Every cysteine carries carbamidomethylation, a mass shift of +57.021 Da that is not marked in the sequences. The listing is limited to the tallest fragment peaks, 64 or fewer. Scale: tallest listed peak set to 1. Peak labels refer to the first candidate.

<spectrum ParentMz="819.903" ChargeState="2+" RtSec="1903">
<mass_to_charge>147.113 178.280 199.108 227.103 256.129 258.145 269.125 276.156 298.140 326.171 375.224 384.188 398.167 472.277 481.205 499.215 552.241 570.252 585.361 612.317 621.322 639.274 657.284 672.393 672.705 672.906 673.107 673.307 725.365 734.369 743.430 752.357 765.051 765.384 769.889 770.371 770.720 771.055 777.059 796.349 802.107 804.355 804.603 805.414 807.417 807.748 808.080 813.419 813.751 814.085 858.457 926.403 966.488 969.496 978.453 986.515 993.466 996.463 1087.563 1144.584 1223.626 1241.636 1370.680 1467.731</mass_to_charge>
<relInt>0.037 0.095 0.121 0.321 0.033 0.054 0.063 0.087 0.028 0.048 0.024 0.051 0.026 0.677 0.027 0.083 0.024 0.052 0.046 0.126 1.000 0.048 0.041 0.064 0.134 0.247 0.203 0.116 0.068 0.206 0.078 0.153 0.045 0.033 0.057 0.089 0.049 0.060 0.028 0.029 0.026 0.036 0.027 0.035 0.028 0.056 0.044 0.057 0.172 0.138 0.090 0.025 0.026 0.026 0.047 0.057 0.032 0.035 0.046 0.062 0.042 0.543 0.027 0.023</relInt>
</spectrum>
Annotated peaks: y1 +K at 147.113, y2 +E at 276.156, y3 +V at 375.224, y4 +P at 472.277, y5 +I at 585.361, y6 +S at 672.393, y7 +A at 743.430, y8 +D at 858.457, y9 +Q at 986.515, y10 +T at 1087.563, y11 +G at 1144.584, y12 +P at 1241.636, y12++ at 621.322, y13 +E at 1370.680, y14 +P at 1467.731, y14++ at 734.369, y15++ +A at 769.889, b3 +[Carbamyl]-GAP at 269.125, b4 +E at 398.167, b6 +PG at 552.241, y2-H2O at 258.145, y9-NH3 at 969.496, y12-H2O at 1223.626, y12-H2O++ at 612.317, y14-H2O++ at 725.365, int(PE-CO) at 199.108, int(PE) at 227.103, int(PGT) at 256.129, int(APE) at 298.140, int(PVE) at 326.171, int(PGTQ) at 384.188, int(PGTQD) at 499.215, int(PGTQDA) at 570.252
Top candidate: [Carbamyl]-GAPEPGTQDASIPVEK
Assignment confidence: 85%
Competing matches: something unlisted (15%)
Modifications: carbamylation on the N-terminus
Formula: C69H111N19O27
Explained intensity: 66%
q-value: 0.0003
Protein's organism: Homo sapiens
Observed mass: 1637.791 Da
Residues whose order the peaks leave open: none

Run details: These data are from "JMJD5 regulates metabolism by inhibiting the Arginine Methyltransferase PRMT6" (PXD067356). The study covers Homo sapiens and Mus musculus. Recorded for this sample: genotype: JMJD5 wild type. The protease here was trypsin. The fragmentation method was HCD, and the measurements were made on Orbitrap Fusion Lumos.